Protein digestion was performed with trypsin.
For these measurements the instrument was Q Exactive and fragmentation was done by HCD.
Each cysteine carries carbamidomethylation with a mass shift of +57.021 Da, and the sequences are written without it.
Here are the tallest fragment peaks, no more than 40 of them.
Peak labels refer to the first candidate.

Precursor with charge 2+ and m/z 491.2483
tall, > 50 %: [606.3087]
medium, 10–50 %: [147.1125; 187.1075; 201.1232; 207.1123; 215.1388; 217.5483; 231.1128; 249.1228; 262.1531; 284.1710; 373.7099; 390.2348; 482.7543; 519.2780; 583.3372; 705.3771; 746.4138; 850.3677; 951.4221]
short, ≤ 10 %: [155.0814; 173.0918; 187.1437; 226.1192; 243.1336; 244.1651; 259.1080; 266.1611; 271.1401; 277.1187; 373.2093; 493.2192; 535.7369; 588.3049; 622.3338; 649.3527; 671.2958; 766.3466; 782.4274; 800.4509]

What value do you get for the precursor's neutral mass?
(m/z − 1.00728) × 2 = 980.482 Da.

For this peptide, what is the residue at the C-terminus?
Lysine, i.e. K.

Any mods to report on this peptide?
No, nothing to report.

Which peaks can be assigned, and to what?
147.1125: y1 +K, 390.2348: y4 +SGV, 519.2780: y5 +E, 606.3087: y6 +S, 705.3771: y7 +V, 277.1187: b2 +EF, 373.2093: y4-NH3, 187.1075: y4-NH3++, 259.1080: b2-H2O, 249.1228: a2

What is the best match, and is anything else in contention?
EFVSESGVK
Probability correct: 99%

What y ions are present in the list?
y1, y4, y5, y6 and y7.

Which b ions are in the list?
b2.

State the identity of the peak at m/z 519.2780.
The ion y5 accounts for m/z 519.2780: the last 5 residues (ESGVK), charge 1+.